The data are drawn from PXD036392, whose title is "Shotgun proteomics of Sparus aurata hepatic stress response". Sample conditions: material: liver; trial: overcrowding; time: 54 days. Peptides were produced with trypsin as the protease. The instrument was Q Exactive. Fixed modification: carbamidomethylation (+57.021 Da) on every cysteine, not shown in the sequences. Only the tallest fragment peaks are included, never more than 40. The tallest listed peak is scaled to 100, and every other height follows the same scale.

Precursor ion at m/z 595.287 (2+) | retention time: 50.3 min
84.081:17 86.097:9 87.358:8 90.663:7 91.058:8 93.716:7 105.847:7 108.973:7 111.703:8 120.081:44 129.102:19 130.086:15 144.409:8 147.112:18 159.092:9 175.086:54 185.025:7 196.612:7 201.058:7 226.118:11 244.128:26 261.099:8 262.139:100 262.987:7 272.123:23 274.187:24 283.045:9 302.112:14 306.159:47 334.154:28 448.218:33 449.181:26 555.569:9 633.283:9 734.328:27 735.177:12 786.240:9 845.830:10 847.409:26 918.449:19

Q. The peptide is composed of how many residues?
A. Residue count: 11.

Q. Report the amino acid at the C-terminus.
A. R = arginine.

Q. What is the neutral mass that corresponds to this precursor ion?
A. It is 1188.559 Da, since (m/z − 1.00728) × 2 gives that value.

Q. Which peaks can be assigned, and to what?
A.
| m/z | ion |
|---|---|
| 274.187 | y2 +VR |
| 633.283 | y5 +DED |
| 734.328 | y6 +T |
| 847.409 | y7 +L |
| 918.449 | y8 +A |
| 272.123 | b3 +DGV |
| 244.128 | a3 |
| 86.097 | Imm-L/I |

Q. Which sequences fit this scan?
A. DGVALTDEDVR [very strong, 99%]

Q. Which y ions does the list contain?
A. y2, y5, y6, y7 and y8.